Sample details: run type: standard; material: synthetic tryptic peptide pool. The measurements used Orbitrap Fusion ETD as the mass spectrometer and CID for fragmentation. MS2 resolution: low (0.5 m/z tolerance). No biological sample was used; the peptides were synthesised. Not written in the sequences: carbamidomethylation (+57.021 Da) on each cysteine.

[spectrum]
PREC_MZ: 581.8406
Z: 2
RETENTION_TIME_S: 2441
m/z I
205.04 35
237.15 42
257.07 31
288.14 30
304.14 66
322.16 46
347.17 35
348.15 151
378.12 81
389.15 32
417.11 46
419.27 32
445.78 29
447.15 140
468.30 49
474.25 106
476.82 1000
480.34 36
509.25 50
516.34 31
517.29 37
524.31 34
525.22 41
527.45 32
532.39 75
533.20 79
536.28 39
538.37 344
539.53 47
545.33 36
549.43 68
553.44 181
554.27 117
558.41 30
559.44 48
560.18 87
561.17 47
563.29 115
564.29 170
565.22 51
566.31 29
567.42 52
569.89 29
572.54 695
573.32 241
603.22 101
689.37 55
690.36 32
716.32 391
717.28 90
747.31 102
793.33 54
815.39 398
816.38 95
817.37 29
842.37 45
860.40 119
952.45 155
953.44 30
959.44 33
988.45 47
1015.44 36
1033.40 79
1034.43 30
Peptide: PLHVIEWLR (0.99)
Mods: none
Elemental formula: C56H87N15O12
Calculated mass: 1161.6659 Da
Mass error: +0.7 ppm
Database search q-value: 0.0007
Termini: one end was not made by the enzyme
Residues the ladder does not order: none
Ion assignments: {"288.14": "y2", "348.15": "b3", "447.15": "b4", "474.25": "y3", "476.82": "y7^2", "533.20": "y8^2", "560.18": "b5", "572.54": "parent-H2O^2", "603.22": "y4", "689.37": "b6", "690.36": "b6 M+1", "716.32": "y5", "717.28": "y5 M+1", "815.39": "y6", "816.38": "y6 M+1", "952.45": "y7", "953.44": "y7 M+1", "988.45": "b8"}